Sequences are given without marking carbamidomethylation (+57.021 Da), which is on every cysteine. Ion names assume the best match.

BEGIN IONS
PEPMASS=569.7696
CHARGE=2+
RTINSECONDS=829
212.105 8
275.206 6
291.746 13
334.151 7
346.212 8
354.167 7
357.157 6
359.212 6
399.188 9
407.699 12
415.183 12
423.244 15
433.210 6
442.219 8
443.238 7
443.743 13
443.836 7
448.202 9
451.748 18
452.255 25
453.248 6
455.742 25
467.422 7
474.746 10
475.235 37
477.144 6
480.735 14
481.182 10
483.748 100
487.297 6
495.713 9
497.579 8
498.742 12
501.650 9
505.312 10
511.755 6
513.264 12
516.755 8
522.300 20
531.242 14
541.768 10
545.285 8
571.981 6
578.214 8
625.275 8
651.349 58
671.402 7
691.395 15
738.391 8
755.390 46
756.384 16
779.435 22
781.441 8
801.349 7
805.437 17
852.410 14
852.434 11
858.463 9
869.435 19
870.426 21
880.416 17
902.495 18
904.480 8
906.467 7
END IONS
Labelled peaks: 275.206 y2 | 451.748 y7-CH4SO++ | 475.235 y7-NH3++ | 483.748 y7++ | 505.312 y4-CH4SO | 691.395 y5-CH4SO | 755.390 y5 | 805.437 y6-CH4SO | 852.410 y6-NH3 | 869.435 y6 | 902.495 y7-CH4SO
Assignment: GDPNWFM[+15.9949]KK
Assignment confidence: very strong
Chemical formula: C52H75N13O14S
Monoisotopic mass: 1137.5277 Da
Precursor mass error: -2.7 ppm
Matched intensity: 33%

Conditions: Organism(s): Ovis aries. The sample was digested using trypsin. Recorded on timsTOF Pro.